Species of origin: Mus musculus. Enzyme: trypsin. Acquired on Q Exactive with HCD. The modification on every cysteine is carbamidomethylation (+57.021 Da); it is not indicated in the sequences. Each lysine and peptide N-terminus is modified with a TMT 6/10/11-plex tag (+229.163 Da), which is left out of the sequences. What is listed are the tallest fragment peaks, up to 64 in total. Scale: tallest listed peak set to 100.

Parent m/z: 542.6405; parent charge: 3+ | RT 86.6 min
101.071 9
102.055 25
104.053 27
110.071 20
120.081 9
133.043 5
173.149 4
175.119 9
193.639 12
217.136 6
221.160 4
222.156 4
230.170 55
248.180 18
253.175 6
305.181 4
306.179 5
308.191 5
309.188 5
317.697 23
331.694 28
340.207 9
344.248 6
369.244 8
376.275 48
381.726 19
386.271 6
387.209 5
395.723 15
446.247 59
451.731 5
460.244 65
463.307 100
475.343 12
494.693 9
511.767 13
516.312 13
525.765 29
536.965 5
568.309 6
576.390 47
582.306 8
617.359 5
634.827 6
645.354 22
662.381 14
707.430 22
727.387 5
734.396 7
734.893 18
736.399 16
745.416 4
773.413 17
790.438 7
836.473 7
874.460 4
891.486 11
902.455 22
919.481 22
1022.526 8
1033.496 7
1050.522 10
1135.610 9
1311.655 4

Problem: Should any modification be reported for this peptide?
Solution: No, nothing to report.

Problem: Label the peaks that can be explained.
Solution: 376.275 = y1 | 463.307 = y2 | 576.390 = y3 | 707.430 = y4 | 836.473 = y5 | 386.271 = b1 | 193.639 = b1++ | 662.381 = b3 | 331.694 = b3++ | 790.438 = b4 | 395.723 = b4++ | 919.481 = b5 | 460.244 = b5++ | 1050.522 = b6 | 525.765 = b6++ | 582.306 = b7++ | 516.312 = b2-NH3 | 645.354 = b3-NH3 | 773.413 = b4-NH3 | 387.209 = b4-NH3++ | 902.455 = b5-NH3 | 451.731 = b5-NH3++ | 1033.496 = b6-NH3 | 891.486 = a5 | 1022.526 = a6 | 536.965 = p-NH3+++ | 101.071 = imm(Q) | 102.055 = imm(E) | 104.053 = imm(M) | 120.081 = imm(F) | 230.170 = intact tag

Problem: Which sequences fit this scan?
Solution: RFEQEMLSK - 99%

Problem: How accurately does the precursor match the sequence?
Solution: The calculated m/z comes out at 542.6410, for an error of -1.0 ppm.

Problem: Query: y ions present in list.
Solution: y1, y2, y3, y4 and y5.

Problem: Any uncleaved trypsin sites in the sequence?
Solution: Missed after R1; count 1.

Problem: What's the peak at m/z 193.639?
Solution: m/z 193.639 represents b1++, namely the first residue (R), charge 2+.